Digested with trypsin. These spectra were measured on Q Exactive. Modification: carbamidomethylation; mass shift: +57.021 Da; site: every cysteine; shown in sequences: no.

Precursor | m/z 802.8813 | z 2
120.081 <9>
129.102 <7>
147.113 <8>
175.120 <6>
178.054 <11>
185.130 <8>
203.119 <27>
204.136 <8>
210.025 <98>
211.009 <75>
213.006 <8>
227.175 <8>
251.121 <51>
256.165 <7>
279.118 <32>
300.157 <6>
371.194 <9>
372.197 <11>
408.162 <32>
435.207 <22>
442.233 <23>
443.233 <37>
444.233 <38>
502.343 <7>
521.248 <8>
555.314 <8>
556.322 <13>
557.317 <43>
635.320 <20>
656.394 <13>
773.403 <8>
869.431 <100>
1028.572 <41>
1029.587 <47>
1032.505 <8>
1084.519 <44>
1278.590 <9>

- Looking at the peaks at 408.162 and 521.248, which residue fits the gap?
  It works out to 113.086, which fits leucine or isoleucine (L/I) (residue mass 113.084).

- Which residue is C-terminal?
  K (lysine).

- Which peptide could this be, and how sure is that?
  FMELSQPHSIACGK
Certainty: near certain
Alternative assignments: n/a

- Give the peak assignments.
  120.081 imm F | 129.102 y(1)-H2O | 147.113 y(1) | 204.136 y(2) | 251.121 a(2) | 279.118 b(2) | 408.162 b(3) | 435.207 y(4) | 521.248 b(4) | 635.320 y(6) | 869.431 y(8) | 1084.519 y(10)